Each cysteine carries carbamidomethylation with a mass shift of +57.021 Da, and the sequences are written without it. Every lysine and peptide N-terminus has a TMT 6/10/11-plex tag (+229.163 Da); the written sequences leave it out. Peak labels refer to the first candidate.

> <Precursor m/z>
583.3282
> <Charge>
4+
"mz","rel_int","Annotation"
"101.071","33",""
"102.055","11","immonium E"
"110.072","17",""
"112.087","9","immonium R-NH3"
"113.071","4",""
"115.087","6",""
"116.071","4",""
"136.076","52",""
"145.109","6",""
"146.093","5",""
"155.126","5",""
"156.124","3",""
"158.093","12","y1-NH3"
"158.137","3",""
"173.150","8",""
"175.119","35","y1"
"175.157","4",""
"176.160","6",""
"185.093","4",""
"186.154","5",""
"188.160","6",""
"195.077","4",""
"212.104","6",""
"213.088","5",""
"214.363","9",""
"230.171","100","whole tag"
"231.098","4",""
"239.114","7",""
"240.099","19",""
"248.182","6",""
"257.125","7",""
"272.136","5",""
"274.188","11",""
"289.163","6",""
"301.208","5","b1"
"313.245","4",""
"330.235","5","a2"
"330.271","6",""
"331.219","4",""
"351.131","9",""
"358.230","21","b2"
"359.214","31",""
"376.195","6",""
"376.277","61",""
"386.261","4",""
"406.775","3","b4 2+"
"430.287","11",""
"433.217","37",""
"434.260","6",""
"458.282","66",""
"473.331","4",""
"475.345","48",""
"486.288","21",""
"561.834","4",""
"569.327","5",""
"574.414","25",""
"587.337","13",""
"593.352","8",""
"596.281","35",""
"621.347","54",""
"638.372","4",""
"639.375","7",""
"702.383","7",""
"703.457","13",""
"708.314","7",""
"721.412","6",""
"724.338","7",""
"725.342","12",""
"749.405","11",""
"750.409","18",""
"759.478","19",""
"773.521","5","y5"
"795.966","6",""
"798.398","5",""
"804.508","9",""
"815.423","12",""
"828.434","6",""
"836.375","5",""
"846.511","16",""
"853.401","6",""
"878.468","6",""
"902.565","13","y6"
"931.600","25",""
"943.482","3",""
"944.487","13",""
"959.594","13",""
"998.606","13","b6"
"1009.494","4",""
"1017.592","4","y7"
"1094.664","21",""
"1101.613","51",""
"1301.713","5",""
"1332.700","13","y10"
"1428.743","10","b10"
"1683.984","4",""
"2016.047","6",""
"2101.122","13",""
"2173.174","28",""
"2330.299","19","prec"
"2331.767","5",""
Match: AGPKADGEEDEVKAAR
Estimated probability: 0.90
Calculated mass: 2329.2846 Da
Precursor mass error: -0.4 ppm
Share of listed intensity explained: 20%
Bond coverage: 8 of 15
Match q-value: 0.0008
Protein: Spliceosome associated factor 3, U4/U6 recycling protein (SART3, Q15020)
Position in protein: 18-33
Residues whose order the peaks leave open: P3-K4, A5-D6, G7-E9, V12-A15

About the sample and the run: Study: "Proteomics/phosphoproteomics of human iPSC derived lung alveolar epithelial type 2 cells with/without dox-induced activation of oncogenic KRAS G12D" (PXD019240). The analysed material came from Homo sapiens. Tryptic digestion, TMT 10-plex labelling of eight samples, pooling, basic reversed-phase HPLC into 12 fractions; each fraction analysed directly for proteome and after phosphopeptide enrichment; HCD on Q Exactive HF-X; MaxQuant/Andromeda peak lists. Proteins were cut into peptides with trypsin. Instrument | Q Exactive HF-X. The peak lists were processed by MaxQuant, which moves fragments of known charge to their 1+ m/z.